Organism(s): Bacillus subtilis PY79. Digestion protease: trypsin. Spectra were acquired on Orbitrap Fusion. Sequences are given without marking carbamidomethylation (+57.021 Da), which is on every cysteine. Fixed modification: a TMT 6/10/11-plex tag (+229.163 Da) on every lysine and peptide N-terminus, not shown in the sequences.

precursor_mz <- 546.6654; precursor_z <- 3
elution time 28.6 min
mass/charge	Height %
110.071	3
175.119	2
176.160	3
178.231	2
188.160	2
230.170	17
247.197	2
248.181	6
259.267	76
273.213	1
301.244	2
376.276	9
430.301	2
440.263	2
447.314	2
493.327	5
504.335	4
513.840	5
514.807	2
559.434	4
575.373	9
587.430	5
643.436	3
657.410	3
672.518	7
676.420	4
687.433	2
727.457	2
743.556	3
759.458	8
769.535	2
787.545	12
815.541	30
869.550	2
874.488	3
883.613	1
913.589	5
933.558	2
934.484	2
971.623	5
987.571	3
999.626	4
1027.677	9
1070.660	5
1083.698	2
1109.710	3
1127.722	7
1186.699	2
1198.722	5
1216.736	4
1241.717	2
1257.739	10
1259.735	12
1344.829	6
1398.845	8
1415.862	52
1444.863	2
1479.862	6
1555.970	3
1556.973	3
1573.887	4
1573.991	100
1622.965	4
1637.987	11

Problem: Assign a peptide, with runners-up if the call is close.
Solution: KIDM[+15.9949]TAQK
Chance of being right: 99%

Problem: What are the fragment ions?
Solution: y1 = 376.276, y2 = 504.335, y3 = 575.373, y4 = 676.420, b1 = 587.430, b3 = 815.541, y5-CH4SO = 759.458, y6-CH4SO = 874.488, y7-CH4SO = 987.571, b5-CH4SO = 999.626, b6-CH4SO = 1070.660, b7-CH4SO = 1198.722, a1 = 559.434, a2 = 672.518, a3 = 787.545, precursor = 1637.987, tag ion = 230.170

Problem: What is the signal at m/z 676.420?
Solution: The peak at m/z 676.420 is y4: the last 4 residues (TAQK), charge 1+.

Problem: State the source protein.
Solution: Uncharacterized protein YuaE (yuaE, O32078), residues 43 to 50.